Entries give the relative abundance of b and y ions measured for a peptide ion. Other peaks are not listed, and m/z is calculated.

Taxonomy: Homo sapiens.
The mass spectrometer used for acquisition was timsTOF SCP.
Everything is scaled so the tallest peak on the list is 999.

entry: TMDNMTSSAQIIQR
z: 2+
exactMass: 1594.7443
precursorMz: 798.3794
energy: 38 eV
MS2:
303.18:959 [y2]
348.12:473 [b3]
416.26:999 [y3]
462.17:647 [b4]
529.35:641 [y4]
593.21:277 [b5]
657.40:306 [y5]
694.25:271 [b6]
728.44:699 [y6]
815.47:450 [y7]
902.51:318 [y8]
1003.55:537 [y9]
1134.59:58 [y10]
1180.50:156 [b11]
1248.64:421 [y11]
1363.66:191 [y12]

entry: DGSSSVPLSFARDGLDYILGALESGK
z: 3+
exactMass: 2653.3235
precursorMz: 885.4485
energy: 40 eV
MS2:
434.15:583 [b5]
533.22:382 [b6]
661.35:465 [y7]
884.41:500 [b17++]
887.52:617 [y9]
912.98:539 [y17++]
956.49:509 [y18++]
1050.58:480 [y10]
1061.53:646 [b21++]
1061.56:999 [y20++]
1154.61:348 [y22++]

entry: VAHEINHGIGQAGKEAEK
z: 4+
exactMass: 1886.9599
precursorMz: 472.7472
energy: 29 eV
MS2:
276.16:196 [y2]
302.67:418 [y5++]
308.17:383 [b3]
331.18:317 [y6++]
332.67:288 [b6++]
347.19:190 [y3]
366.70:351 [y7++]
401.20:574 [b7++]
429.71:999 [b8++]
430.73:238 [y8++]
437.21:684 [b4]
459.24:611 [y9++]
476.24:632 [y4]
486.26:90 [b9++]
514.77:349 [b10++]
515.78:198 [y10++]
544.29:357 [y11++]
550.30:336 [b5]
578.80:238 [b11++]
604.33:457 [y5]
612.82:970 [y12++]
614.32:341 [b12++]
642.83:338 [b13++]
661.35:555 [y6]
664.34:259 [b6]
669.84:293 [y13++]
726.38:296 [y14++]
732.39:856 [y7]
771.39:251 [b15++]
790.90:190 [y15++]
801.40:365 [b7]
858.42:190 [b8]
859.43:182 [y16++]
860.45:296 [y8]
917.47:246 [y9]
971.51:159 [b9]
1028.53:151 [b10]
1030.55:174 [y10]
1087.57:119 [y11]
1338.68:24 [y13]

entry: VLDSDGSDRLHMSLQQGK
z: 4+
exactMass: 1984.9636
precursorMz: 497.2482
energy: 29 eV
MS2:
328.19:322 [b3]
332.19:967 [y3]
460.25:280 [y4]
521.28:380 [y9++]
573.34:513 [y5]
599.33:481 [y10++]
660.37:428 [y6]
728.87:930 [y13++]
786.38:660 [y14++]
791.41:470 [y7]
829.90:999 [y15++]
887.41:936 [y16++]
928.47:380 [y8]
1041.55:127 [y9]

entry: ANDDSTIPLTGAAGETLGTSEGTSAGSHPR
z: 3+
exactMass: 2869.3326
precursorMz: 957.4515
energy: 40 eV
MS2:
301.11:528 [b3]
409.23:471 [y3]
416.14:776 [b4]
503.17:414 [b5]
553.28:872 [y5]
593.78:70 [y12++]
604.22:331 [b6]
624.32:337 [y6]
717.30:522 [b7]
814.36:286 [b8]
857.90:656 [y18++]
869.42:248 [y9]
1028.49:579 [b10]
1077.52:999 [y23++]
1085.50:407 [y11]
1085.51:318 [b11]
1134.07:598 [y24++]
1184.59:127 [y25++]
1186.54:280 [y12]

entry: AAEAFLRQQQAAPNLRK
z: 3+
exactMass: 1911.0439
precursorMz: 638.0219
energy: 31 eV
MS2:
272.12:396 [b3]
343.16:661 [b4]
349.72:473 [y6++]
380.21:497 [b7++]
444.24:661 [b8++]
490.23:290 [b5]
508.27:719 [b9++]
513.30:425 [y9++]
530.34:304 [y4]
572.30:603 [b10++]
577.33:618 [y10++]
603.31:415 [b6]
607.82:531 [b11++]
627.39:999 [y5]
643.34:425 [b12++]
655.38:449 [y11++]
698.43:478 [y6]
711.92:357 [y12++]
759.41:208 [b7]
769.47:569 [y7]
785.45:854 [y13++]
820.97:285 [y14++]
885.49:854 [y15++]
887.47:647 [b8]
897.53:280 [y8]
921.01:338 [y16++]
1015.53:179 [b9]
1025.59:304 [y9]